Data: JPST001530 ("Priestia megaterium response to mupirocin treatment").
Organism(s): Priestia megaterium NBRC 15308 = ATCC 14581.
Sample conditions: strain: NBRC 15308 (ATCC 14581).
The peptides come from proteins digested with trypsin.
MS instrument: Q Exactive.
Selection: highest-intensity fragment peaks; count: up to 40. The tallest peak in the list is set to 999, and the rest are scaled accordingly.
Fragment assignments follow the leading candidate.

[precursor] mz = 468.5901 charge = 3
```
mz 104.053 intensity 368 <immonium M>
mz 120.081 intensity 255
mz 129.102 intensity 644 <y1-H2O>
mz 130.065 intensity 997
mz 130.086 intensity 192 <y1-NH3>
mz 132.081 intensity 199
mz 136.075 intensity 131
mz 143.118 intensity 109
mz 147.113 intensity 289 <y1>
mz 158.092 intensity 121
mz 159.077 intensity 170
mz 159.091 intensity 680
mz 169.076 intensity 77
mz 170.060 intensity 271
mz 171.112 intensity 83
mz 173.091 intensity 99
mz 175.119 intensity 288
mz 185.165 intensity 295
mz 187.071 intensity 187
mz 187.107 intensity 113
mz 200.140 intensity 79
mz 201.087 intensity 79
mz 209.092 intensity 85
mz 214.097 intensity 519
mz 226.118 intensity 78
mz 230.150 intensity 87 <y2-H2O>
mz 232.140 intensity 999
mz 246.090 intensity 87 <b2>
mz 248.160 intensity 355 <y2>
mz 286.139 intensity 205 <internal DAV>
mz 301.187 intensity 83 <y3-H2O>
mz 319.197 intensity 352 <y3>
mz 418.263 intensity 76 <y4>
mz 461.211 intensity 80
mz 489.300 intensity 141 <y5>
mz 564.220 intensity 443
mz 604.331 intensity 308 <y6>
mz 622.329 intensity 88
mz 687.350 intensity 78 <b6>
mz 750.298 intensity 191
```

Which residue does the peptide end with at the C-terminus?
Lysine (K).

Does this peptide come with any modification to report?
No, there is none to report.

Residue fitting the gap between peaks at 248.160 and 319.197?
Between the peaks lies a gap of 71.037, matching alanine (A), for which the residue mass is 71.037.

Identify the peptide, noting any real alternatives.
MNKAELIDAVATK, 0.99

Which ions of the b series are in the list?
b2 and b6.